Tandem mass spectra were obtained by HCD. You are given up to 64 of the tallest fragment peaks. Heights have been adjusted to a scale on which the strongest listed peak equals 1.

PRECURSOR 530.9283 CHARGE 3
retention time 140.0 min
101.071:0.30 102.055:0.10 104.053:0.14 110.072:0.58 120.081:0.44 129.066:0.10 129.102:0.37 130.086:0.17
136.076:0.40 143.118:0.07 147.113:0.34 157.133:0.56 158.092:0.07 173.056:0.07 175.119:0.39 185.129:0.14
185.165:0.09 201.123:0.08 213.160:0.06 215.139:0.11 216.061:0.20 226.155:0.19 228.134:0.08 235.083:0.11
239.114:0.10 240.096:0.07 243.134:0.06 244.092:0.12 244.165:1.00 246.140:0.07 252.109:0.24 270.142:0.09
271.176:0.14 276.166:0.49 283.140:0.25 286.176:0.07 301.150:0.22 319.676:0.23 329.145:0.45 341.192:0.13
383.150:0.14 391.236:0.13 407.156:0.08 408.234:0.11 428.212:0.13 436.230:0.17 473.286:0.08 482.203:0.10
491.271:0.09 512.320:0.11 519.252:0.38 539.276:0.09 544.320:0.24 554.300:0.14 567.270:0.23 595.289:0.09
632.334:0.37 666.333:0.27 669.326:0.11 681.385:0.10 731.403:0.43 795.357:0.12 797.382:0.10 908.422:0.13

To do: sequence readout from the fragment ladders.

For precursor m/z 530.9283 and charge 3+: neutral mass 1589.763 Da.

y series, C-terminal residue first, counted from water plus a proton (19.018):
y1 147.113: +128.095 = K
y2 244.165: +97.052 = P
y3 391.236: +147.071 = F
y4 554.300: +163.064 = Y
y5 669.326: +115.026 = D
y6 797.382: +128.056 = Q
From the last y ion to the intact peptide (MH+): 793.39 = an unread stretch

b ions in order from the N-terminus, measured from a proton (1.007):
b2 185.129: +184.122 = a gap consistent with A + L/I
b4 436.230: +251.101 = a gap consistent with H + N
b5 567.270: +131.040 = M
b6 666.333: +99.063 = V

b 666.333 plus y 797.382 differs from the neutral mass plus two protons by 128.06 = Q

What the steps support is {184.122}{251.101}MVQQDYFPK; they leave the rest open.

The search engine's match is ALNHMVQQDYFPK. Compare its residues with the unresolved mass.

- AL: calculated 184.121, observed 184.122
- NH: calculated 251.102, observed 251.101
Peptide mass: 1589.766 Da (calculated).

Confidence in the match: 0.99
Annotated peaks: Q immonium at 101.07 | M immonium at 104.05 | H immonium at 110.07 | F immonium at 120.08 | y_1-H2O at 129.10 | y_1-NH3 at 130.09 | Y immonium at 136.08 | y_1 at 147.11 | a_2 at 157.13 | b_2 at 185.13 | y_2-H2O at 226.16 | internal LN at 228.13 | internal QD at 244.09 | y_2 at 244.17 | internal NH at 252.11 | a_3 at 271.18 | internal NHM at 383.15 | y_3 at 391.24 | internal QDY at 407.16 | a_4 at 408.23 | b_4 at 436.23 | a_5 at 539.28 | y_4 at 554.30 | b_5 at 567.27 | b_6 at 666.33 | y_5 at 669.33 | y_6 at 797.38 | y_7-NH3 at 908.42